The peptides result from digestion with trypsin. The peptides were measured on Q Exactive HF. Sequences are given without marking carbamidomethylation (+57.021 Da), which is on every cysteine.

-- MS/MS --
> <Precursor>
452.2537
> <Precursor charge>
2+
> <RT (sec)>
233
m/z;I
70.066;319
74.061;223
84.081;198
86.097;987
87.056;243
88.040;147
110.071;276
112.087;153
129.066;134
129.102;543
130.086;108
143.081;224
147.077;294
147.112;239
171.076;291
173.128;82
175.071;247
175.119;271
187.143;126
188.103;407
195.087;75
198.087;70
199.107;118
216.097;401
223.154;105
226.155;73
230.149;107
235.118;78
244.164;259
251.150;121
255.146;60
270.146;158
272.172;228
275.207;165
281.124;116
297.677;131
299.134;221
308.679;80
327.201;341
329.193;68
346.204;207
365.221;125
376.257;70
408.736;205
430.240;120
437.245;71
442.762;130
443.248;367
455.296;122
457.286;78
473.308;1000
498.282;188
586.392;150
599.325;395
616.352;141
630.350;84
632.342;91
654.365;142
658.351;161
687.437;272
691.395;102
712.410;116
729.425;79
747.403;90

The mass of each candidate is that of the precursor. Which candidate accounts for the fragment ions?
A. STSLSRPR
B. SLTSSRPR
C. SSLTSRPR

(C)
In terms of matched b and y ions, the counts are 4 for A, 4 for B and 9 for C.

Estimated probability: 98%
Marked peaks:
86.097 → immonium L/I
599.325 → y5-NH3+
443.248 → p-H2O++
70.066 → immonium P
147.077 → a2+
175.119 → y1+
175.071 → b2+
272.172 → y2+
74.061 → immonium T
408.736 → y7++
498.282 → y4-NH3+
270.146 → b3-H2O+
112.087 → immonium R-NH3
616.352 → y5+
365.221 → y6++
712.410 → y6-NH3+
632.342 → b6+
308.679 → y5++
729.425 → y6+
255.146 → y2-NH3+